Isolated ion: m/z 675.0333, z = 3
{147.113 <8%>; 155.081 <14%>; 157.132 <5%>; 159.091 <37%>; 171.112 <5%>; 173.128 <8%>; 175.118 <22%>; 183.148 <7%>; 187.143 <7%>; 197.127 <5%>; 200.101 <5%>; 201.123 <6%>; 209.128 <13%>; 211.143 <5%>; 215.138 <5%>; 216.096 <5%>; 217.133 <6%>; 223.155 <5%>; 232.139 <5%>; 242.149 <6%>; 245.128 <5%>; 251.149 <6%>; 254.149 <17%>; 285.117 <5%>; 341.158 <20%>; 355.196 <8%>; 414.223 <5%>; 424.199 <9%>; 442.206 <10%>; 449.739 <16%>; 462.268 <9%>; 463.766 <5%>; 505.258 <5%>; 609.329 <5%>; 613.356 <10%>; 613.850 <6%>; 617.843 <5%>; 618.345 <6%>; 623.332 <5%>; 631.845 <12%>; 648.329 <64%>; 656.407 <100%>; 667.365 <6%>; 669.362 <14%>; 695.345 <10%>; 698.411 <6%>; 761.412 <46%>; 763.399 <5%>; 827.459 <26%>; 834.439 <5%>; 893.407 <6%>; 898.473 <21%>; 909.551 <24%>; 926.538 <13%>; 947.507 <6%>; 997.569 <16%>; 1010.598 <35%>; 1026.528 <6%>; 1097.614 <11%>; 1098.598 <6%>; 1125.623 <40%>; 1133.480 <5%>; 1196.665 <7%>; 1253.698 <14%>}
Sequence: ESRLVLEVAQHLGESTVR
Conf.: confident, 99%
Also possible: none found
Modified residues: none | Molecular formula: C86H147N27O29 | Calculated monoisotopic mass: 2022.0858 Da | Residues whose order the peaks leave open: E1-L6, G13-E14, S15-V17
Fragment assignments: 175.118 y1, 449.739 y8^2+, 462.268 y4, 463.766 b8^2+, 505.258 y9-17^2+, 623.332 b11-17^2+, 631.845 b11^2+, 648.329 y6, 669.362 precursor-17^3+, 698.411 b6, 761.412 y7, 827.459 b7, 898.473 y8, 926.538 b8, 997.569 b9, 1026.528 y9, 1125.623 b10

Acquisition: Species of origin: Rattus norvegicus. The sample: material: cardiac mitochondria; treatment: ex vivo ischemia-reperfusion; medium: hyperglycemic Krebs-Henseleit buffer. Cleaved with trypsin. Acquisition was done on Q Exactive HF.